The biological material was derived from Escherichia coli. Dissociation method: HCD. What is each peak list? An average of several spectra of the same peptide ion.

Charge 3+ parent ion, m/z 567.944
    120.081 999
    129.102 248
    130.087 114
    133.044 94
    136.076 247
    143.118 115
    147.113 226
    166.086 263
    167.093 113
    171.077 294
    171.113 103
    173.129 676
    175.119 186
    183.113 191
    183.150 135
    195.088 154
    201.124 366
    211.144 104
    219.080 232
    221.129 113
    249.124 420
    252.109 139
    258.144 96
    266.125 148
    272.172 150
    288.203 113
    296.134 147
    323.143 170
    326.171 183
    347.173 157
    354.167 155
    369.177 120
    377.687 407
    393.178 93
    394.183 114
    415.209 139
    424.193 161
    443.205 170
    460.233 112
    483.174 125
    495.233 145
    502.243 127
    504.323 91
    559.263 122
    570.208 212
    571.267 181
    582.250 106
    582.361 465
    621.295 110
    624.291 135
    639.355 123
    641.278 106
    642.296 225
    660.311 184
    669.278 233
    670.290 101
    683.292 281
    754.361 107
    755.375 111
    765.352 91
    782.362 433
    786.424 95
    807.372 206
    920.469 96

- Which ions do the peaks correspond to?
  120.08 (imm. F); 173.13 (a2); 782.36 (b7); 201.12 (b2); 683.29 (b6); 166.09 (y1); 642.30 (y6-H2O); 807.37 (y7); 183.11 (b2-H2O); 660.31 (y6); 443.21 (int FTGH); 323.14 (int GHQ); 424.19 (int TGHQ); 347.17 (y3-H2O); 296.13 (int TGH); 502.24 (y4); 483.17 (int AC(cam)HN); 559.26 (y5); 394.18 (int GHQA); 754.36 (a7); 920.47 (y8); 133.04 (imm. C(cam))

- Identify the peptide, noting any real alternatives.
  LSAC(cam)HNVLFTGHQAF, probability 99%

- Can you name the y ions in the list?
  y1, y4, y5, y6, y7 and y8.